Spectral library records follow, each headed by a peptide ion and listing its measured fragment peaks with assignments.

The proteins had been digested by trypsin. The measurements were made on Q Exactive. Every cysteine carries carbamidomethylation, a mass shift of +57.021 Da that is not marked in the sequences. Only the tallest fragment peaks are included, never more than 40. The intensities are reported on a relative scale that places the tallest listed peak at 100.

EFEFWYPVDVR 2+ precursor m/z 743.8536
	157.061[5]
	159.092[12] "imm W"
	162.950[9]
	175.119[29] "y1"
	194.454[5]
	197.129[6] "internal-PV"
	201.123[9]
	207.851[7]
	210.025[14]
	215.140[8]
	219.149[6]
	231.112[44]
	249.122[37] "a2"
	259.108[11] "b2-H2O"
	274.188[100] "y2"
	277.118[9] "b2"
	296.134[8]
	388.146[12] "b3-H2O"
	585.336[22] "y5"
	651.827[14]
	721.290[12] "b5-H2O"
	748.409[47]
	934.470[15] "y7"
	960.064[15]
	967.408[14]
Chance of being right: 0.99

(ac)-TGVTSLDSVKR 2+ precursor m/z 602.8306
	157.133[5]
	173.128[6] "internal-VT-CO"
	175.119[39] "y1"
	183.076[11] "b2-H2O"
	183.112[5] "internal-VT-H2O"
	185.128[13]
	185.165[12]
	197.128[5]
	201.123[13] "internal-VT"
	210.025[5]
	213.087[4]
	228.134[4]
	254.149[10]
	258.144[5] "internal-GVT"
	260.196[4]
	272.161[16] "a3"
	300.154[11] "b3"
	303.213[4] "y2"
	317.176[5]
	335.146[4]
	359.209[4] "y6²⁺"
	401.206[6] "b4"
	489.315[26] "y4"
	499.257[4]
	590.323[6]
	625.270[4]
	651.651[6]
	661.323[6]
	717.421[7] "y6"
	718.433[6]
	775.988[5]
	804.462[30] "y7"
	805.368[15]
	806.391[17]
	819.416[21]
	905.502[100] "y8"
	910.402[5]
	918.480[14]
	919.460[8]
	1018.540[6]
Chance of being right: 0.99

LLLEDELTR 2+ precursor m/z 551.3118
	153.769[10]
	158.092[16] "y1-NH3"
	159.077[12]
	175.119[99] "y1"
	175.132[12]
	178.053[21]
	185.165[64]
	197.127[15]
	199.180[26] "a2"
	201.125[14]
	205.035[16]
	207.380[10]
	210.025[24]
	211.145[12]
	213.160[22]
	216.139[10]
	227.104[14]
	227.175[16] "b2"
	240.135[18]
	257.124[13]
	276.165[36] "y2"
	299.173[14]
	429.271[16]
	518.289[21] "y4"
	529.308[27]
	615.082[24]
	630.319[100]
	633.315[37] "y5"
	651.675[26]
	762.357[27] "y6"
	875.444[50] "y7"
	890.482[30]
Chance of being right: 0.99